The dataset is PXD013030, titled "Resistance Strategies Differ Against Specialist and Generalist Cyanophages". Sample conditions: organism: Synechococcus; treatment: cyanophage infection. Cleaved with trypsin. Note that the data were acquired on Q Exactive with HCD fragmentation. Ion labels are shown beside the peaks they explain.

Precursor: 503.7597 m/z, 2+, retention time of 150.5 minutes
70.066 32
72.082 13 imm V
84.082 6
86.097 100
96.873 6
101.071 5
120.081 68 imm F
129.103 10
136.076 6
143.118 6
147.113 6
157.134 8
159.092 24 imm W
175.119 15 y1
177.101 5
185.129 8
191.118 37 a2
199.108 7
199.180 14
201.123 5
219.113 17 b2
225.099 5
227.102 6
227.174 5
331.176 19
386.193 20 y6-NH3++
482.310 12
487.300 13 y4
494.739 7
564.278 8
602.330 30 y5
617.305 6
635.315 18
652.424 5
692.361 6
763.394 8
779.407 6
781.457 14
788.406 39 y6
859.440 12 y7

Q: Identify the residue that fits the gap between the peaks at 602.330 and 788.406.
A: The gap amounts to 186.076; the matching residue is tryptophan (W) at residue mass 186.079.

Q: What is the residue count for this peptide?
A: 8 residues in total.

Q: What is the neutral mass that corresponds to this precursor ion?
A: 1005.505 Da, obtained as 2 × (m/z − 1.00728).

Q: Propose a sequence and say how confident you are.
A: {"FAWDNVVR": 0.99}

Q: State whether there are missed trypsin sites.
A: Zero.

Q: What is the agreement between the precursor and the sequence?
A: The theoretical m/z is 503.7589, which gives an error of +1.6 ppm.

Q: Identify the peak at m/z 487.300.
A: Assignment for m/z 487.300: y4, i.e. the last 4 residues (NVVR), charge 1+.